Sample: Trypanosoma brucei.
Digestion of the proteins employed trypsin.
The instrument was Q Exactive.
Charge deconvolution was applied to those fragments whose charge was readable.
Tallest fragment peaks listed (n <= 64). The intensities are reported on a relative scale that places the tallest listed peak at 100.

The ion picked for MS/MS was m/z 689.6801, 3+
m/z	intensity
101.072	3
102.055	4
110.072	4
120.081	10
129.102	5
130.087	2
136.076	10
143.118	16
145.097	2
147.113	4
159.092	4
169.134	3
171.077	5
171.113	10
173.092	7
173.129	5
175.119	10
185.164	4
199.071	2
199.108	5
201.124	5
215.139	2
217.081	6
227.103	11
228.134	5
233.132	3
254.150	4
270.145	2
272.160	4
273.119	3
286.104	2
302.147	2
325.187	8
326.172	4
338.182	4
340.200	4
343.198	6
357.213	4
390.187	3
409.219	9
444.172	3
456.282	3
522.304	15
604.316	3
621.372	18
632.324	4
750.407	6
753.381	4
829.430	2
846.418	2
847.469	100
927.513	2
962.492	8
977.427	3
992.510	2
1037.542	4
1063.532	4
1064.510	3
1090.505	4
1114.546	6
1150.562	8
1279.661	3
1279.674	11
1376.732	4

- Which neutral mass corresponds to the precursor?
  Result 2066.018 Da; calc: (m/z − 1.00728) × 3.

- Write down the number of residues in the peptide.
  Peptide length = 20 residues.

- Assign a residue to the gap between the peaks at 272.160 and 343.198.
  The separation is 71.038, consistent with alanine (A) at residue mass 71.037.

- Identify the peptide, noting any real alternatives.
  AVTALSSDTASTDPEVLAYR
Conf.: 99%
Other candidates: nothing close

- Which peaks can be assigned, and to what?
  y(1) 175.119
y(2) 338.182
y(3) 409.219
y(4) 522.304
y(5) 621.372
y(6) 750.407
y(7) 847.469
y(8) 962.492
y(9) 1063.532
y(10) 1150.562
b(2) 171.113
b(3) 272.160
b(4) 343.198
b(5) 456.282
b(9) 846.418
b(3)-H2O 254.150
b(4)-H2O 325.187
a(2) 143.118
TA-CO internal 145.097
TA internal 173.092
VT-CO internal 173.129
DT-H2O internal 199.071
PE-CO internal 199.108
VT internal 201.124
DT internal 217.081
PE internal 227.103
PEV internal 326.172
immonium E 102.055
immonium Y 136.076

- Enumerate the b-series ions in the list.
  b2, b3, b4, b5 and b9.

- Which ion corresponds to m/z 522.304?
  Ion y(4) is the peak at m/z 522.304: the last 4 residues (LAYR), charge 1+.

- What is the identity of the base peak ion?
  m/z 847.469, ion y(7), the last 7 residues (PEVLAYR), charge 1+.

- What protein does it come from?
  non-specific serine/threonine protein kinase (Tb09.160.4770, Q38ES8), residues 383 to 402.